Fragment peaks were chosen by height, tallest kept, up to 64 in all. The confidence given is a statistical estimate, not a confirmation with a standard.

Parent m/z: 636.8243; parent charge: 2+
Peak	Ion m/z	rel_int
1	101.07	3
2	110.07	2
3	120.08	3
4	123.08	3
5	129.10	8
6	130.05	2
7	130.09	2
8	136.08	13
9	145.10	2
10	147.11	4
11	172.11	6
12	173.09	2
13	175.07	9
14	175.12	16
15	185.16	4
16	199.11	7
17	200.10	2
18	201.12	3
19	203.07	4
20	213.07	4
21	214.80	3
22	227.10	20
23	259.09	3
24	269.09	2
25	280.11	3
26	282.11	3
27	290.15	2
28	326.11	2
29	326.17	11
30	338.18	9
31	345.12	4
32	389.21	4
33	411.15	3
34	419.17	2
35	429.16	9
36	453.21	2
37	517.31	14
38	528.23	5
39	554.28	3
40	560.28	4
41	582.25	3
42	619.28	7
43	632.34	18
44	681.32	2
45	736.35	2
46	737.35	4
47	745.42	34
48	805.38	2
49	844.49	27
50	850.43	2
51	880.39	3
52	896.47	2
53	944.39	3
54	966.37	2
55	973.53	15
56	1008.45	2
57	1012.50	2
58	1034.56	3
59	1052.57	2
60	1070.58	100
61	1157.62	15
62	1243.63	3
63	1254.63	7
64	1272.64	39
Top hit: DSPEVIDKVDR
Probability: 99%
PTMs: none
Elemental formula: C53H89N15O21
Matched intensity: 71%
Precursor neutral mass: 1271.634 Da
Identified fragments:
175.07 a2
175.12 y1
199.11 internal-PE-CO
203.07 b2
227.10 internal-PE
282.11 b3-H2O
290.15 y2
326.17 internal-PEV
389.21 y3
411.15 b4-H2O
429.16 b4
517.31 y4
528.23 b5
554.28 internal-PEVID
632.34 y5
745.42 y6
844.49 y7
973.53 y8
1052.57 y9-H2O
1070.58 y9
1157.62 y10
1272.64 p

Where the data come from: Species of origin: Nicotiana benthamiana. The sample: material: leaf; extract: streptavidin-enriched biotinylated proteins; treatment: biotin labelling; method: Q Exactive HF, top7; pooled peak list. Protein cleavage by trypsin. Charge deconvolution was applied to those fragments whose charge was readable.